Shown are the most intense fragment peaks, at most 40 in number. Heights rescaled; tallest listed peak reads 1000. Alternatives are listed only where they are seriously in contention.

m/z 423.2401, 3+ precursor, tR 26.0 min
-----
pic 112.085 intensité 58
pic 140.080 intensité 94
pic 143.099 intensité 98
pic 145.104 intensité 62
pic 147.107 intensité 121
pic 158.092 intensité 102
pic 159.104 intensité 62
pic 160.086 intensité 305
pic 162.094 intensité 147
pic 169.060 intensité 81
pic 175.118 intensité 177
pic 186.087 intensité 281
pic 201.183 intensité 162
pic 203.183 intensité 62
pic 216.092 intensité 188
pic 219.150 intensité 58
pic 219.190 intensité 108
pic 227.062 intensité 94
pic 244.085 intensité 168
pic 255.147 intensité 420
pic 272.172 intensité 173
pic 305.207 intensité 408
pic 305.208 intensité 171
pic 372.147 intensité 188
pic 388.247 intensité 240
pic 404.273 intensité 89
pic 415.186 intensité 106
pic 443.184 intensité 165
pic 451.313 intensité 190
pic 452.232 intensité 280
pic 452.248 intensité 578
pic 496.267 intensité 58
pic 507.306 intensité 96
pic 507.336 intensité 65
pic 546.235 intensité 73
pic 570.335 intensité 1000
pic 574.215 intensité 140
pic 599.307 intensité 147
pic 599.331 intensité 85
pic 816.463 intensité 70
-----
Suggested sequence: (itraq8)-M(ox)FVGQIPR
Conf.: confident
PTMs: an iTRAQ 8-plex tag on the N-terminus and oxidation on M1 | Chemical formula: C50[13C]7H94N15[15N]O14S | Calculated monoisotopic mass: 1266.7061 Da | Mass error: -6.0 ppm | Share of listed intensity explained: 38% | Bonds covered: 5 of 7 | Species: Mus musculus | Stretches of unproven order: G4-I6
Identified fragments: 112.085 [imm R-NH3], 158.092 [y1-NH3+], 175.118 [y1+], 255.147 [y2-NH3+], 272.172 [y2+], 452.248 [b1+], 570.335 [y5+], 599.307 [b2+], 816.463 [y7+]

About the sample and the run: Material from Mus musculus was analysed. Recorded for this sample: material: cultured fibroblast cells; time: 24 h treatment; medium: DMEM with 10% fetal bovine serum; mixed in run: normal NIH-3T3 and Ras-transformed NIH-3T3 cells treated with vehicle (DMSO), geldanamycin, PU-H71 or pochoxime A. The digestion used trypsin. The data come from TripleTOF 5600.